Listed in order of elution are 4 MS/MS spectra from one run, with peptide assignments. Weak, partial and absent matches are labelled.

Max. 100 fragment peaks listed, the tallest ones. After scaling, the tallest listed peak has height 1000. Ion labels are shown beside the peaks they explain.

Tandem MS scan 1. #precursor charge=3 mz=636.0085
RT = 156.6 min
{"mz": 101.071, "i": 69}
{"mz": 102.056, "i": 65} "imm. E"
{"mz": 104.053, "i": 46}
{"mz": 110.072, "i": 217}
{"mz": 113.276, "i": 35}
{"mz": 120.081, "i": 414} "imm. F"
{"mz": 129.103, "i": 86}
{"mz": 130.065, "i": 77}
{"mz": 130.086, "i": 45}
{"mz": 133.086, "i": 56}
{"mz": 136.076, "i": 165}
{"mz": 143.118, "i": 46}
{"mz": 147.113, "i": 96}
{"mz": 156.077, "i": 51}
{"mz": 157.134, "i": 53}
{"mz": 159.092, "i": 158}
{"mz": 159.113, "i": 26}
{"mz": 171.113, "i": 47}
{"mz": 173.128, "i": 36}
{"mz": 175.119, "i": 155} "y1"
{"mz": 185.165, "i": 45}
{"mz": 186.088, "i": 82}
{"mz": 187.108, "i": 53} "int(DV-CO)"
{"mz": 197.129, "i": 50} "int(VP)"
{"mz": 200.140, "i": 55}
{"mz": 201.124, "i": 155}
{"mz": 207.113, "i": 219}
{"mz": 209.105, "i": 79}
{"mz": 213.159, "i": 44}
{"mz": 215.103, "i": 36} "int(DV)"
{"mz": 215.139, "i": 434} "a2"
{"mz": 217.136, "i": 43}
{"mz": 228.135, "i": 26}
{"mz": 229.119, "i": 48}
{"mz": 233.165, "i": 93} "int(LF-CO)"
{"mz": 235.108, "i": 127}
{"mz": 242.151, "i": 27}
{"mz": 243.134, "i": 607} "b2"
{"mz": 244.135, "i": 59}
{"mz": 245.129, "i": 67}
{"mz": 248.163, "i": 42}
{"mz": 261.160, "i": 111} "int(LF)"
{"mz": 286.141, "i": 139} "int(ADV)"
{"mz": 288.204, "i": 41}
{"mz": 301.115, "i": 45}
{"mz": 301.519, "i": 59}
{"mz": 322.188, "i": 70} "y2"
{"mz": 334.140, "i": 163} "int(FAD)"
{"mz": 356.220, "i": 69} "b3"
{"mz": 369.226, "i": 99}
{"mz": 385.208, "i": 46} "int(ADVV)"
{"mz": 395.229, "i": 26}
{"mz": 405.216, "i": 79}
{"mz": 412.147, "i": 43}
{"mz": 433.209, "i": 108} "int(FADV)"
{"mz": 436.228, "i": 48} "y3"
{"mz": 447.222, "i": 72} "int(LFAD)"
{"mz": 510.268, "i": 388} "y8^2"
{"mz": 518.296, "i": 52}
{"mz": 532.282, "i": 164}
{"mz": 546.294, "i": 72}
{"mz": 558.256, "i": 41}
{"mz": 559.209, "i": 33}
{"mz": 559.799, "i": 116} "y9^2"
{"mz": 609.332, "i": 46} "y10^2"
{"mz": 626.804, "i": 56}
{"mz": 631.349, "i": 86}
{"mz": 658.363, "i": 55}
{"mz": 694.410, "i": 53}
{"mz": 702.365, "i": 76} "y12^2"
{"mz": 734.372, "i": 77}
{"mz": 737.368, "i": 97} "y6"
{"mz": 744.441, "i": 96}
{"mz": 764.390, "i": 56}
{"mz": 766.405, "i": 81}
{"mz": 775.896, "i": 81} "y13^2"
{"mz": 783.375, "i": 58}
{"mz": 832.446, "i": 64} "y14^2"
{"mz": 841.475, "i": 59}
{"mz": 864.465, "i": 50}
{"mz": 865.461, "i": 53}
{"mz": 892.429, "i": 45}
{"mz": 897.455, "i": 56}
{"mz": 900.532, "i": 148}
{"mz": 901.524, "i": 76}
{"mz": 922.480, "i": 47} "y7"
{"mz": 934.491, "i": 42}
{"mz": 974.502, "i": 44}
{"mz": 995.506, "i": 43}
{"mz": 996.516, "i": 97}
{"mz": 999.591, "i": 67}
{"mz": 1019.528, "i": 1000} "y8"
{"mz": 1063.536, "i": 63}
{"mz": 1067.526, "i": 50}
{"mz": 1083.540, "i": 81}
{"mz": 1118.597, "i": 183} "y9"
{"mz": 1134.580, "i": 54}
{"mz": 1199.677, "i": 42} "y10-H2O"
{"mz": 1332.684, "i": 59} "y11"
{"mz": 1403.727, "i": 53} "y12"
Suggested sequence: IELFADVVPK[+57.0215]TAENFR
Estimated probability: 0.70
Other possibilities: none of these (prob. 0.30)

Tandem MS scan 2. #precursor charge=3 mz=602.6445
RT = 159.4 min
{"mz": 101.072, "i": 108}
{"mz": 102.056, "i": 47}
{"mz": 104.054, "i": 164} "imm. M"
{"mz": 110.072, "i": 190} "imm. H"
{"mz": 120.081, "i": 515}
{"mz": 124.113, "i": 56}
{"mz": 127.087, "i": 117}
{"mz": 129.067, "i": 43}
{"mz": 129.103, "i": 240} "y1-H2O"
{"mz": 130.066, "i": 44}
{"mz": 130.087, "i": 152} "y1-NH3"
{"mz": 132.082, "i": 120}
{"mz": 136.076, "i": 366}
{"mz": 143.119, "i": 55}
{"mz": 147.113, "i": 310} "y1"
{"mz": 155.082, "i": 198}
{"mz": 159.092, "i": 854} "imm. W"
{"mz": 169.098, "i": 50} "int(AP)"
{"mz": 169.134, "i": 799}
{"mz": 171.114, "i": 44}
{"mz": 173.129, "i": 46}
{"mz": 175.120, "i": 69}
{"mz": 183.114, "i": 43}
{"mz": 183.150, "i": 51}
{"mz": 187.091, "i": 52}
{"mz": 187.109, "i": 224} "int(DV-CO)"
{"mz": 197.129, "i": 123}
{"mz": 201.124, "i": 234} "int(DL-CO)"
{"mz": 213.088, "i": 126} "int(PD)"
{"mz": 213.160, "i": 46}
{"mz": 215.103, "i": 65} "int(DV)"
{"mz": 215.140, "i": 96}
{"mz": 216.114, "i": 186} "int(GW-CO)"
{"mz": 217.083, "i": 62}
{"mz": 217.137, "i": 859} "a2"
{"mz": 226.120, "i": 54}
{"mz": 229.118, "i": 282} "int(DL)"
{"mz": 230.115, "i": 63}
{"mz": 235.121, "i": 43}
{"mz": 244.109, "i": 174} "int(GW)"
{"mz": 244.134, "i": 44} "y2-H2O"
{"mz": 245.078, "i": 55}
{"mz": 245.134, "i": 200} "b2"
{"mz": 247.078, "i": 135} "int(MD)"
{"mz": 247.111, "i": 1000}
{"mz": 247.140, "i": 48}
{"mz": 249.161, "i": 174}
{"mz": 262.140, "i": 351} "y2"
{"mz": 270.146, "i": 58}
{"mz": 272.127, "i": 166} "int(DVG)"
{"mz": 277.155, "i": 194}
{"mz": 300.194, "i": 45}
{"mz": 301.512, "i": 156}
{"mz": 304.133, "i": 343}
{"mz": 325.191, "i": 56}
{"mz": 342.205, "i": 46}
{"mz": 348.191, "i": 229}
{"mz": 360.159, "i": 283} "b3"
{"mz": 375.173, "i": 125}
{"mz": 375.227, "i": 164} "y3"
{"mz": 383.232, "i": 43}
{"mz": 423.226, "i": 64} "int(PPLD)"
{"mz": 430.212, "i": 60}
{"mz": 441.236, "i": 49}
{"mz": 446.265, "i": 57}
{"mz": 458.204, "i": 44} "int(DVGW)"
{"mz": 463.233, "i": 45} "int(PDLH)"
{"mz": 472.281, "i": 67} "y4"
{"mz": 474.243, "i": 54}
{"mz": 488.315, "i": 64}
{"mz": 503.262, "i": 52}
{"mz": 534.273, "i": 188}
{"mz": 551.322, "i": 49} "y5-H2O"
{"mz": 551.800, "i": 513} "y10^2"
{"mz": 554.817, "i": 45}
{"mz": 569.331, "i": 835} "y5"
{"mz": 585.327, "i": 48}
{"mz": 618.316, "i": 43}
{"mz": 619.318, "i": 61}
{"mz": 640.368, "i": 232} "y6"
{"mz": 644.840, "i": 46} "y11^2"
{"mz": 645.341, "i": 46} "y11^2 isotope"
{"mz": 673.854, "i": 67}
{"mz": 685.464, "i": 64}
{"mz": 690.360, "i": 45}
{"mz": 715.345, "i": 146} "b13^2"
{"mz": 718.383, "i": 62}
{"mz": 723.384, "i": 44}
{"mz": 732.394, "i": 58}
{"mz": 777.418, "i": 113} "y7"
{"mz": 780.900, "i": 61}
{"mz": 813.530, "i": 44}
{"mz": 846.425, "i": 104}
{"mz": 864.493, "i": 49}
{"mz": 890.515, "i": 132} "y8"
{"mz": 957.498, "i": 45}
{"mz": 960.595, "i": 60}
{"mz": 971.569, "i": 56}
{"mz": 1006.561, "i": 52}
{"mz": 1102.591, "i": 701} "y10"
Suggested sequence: IMDVGWPDLHAPPLDK selected as M+2
Estimated probability: 0.99
Modifications: none
Bonds covered: 12 of 15

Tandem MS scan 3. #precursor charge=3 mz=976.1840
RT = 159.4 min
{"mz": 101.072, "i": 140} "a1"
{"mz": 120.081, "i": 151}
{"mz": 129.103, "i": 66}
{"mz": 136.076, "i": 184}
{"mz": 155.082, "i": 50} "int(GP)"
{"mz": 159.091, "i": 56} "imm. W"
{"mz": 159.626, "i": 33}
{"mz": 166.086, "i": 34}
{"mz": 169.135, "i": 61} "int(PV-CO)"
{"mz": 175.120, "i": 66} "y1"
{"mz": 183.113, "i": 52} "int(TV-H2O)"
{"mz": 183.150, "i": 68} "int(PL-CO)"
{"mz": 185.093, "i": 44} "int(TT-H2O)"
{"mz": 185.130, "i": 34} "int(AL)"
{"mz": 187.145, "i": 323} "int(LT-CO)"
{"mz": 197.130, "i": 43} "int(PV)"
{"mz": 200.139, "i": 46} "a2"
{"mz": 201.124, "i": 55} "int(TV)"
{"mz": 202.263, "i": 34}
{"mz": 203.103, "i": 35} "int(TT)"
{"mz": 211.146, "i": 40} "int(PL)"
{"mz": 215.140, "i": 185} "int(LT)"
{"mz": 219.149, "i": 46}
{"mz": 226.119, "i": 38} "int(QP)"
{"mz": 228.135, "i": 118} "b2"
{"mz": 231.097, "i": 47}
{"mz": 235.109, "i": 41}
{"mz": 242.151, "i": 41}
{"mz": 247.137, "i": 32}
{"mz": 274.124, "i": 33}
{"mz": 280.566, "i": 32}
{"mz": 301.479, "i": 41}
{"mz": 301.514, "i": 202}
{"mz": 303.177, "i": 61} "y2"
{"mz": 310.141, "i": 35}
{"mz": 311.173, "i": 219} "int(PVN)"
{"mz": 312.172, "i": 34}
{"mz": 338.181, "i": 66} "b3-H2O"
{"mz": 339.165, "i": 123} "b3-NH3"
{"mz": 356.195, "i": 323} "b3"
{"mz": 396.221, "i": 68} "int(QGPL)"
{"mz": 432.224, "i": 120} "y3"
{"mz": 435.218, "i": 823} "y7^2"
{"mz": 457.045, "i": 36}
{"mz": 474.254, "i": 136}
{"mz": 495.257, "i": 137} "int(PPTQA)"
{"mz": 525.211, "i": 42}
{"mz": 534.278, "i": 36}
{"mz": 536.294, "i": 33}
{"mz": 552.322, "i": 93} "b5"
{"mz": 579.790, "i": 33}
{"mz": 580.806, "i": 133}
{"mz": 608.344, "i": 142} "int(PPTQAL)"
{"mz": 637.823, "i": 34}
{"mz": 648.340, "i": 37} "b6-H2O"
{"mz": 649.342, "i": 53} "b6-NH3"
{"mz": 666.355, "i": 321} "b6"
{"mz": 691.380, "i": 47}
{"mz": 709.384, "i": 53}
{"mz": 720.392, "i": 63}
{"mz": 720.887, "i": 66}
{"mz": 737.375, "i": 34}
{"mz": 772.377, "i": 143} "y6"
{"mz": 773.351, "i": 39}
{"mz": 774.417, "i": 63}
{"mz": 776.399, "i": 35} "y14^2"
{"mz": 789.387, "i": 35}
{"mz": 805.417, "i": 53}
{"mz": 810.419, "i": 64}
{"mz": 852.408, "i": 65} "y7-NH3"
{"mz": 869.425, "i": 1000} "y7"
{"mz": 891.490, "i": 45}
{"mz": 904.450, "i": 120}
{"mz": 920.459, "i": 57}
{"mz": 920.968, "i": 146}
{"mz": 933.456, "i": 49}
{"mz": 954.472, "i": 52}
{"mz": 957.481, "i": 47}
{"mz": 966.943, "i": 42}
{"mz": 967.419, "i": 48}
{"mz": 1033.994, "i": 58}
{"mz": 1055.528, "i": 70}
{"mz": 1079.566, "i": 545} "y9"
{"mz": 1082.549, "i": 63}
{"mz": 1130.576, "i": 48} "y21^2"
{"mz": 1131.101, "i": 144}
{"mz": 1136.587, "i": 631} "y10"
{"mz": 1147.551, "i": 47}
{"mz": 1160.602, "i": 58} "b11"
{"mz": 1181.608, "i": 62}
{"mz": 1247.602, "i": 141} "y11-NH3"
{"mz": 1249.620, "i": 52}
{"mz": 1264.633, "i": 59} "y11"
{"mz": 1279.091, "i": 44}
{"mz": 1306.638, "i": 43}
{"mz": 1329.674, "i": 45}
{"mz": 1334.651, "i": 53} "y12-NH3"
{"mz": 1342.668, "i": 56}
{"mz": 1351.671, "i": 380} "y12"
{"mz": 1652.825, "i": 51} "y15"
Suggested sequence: QVQPVNPPTQALTTVSQGPLPPGWEQR selected as M+1
Estimated probability: 0.98
Modifications: none
Bonds covered: 16 of 26

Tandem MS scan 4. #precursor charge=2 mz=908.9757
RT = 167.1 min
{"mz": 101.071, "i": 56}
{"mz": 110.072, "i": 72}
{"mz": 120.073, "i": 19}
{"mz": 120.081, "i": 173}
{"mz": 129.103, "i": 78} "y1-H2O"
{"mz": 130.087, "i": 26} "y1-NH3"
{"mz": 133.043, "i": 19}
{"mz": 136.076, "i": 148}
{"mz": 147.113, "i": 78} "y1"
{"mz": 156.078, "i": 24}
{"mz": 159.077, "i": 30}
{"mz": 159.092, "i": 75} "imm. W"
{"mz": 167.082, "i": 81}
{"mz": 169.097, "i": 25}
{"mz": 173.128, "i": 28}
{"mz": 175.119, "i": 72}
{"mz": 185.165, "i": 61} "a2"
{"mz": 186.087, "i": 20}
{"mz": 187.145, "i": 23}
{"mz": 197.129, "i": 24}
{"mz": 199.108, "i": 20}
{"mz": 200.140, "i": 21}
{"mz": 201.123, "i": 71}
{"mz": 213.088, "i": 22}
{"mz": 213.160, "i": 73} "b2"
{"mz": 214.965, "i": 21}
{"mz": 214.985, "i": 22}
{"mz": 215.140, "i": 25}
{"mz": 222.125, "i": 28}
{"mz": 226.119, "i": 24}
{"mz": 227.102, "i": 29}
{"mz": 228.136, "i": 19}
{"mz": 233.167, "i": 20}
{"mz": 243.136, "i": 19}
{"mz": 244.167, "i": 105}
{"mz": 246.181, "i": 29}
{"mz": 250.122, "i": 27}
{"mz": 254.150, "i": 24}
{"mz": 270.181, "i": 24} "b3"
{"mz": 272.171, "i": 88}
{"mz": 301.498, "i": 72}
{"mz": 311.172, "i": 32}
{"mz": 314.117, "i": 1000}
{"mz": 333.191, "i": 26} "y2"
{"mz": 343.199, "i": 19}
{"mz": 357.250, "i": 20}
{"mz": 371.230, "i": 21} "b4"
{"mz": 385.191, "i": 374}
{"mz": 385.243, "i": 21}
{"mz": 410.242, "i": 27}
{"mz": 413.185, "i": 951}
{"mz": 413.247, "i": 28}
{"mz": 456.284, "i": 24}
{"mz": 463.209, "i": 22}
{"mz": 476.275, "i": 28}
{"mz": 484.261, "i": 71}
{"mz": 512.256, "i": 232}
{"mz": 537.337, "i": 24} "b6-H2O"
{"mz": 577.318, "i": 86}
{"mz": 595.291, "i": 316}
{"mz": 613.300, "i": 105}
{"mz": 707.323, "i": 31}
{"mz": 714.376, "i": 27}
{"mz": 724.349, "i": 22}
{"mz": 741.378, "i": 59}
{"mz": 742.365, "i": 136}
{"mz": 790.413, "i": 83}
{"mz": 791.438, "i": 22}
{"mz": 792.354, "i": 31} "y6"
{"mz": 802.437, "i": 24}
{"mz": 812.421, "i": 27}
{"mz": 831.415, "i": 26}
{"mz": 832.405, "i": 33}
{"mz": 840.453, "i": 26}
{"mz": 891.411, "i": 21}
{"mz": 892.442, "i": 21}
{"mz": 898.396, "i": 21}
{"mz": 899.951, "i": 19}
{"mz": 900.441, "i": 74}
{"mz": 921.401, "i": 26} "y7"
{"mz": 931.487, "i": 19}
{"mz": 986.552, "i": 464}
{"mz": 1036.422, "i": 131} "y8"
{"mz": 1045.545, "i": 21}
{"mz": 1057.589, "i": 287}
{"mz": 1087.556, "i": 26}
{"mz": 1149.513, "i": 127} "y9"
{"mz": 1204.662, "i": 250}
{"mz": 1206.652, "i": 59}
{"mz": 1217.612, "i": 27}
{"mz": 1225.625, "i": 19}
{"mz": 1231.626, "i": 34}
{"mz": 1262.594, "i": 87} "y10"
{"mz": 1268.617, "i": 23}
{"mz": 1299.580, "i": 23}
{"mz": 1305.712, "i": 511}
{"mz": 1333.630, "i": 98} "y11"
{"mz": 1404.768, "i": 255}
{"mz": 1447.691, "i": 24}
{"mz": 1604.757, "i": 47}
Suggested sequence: VLGTLALIDEGE[+57.0215]TDWK
Estimated probability: 0.25
Other possibilities: VLGTLALIDEGETD[+57.0215]WK (prob. 0.10); none of these (prob. 0.65)

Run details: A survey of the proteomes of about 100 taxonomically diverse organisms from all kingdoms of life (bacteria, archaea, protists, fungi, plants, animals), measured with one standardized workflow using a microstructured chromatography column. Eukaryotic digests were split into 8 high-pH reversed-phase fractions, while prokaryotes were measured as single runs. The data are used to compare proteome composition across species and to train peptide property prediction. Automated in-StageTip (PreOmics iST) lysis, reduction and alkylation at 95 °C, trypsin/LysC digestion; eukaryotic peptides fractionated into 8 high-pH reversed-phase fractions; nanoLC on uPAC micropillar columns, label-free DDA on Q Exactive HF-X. Digest: trypsin. The technique used to fragment the peptides was HCD.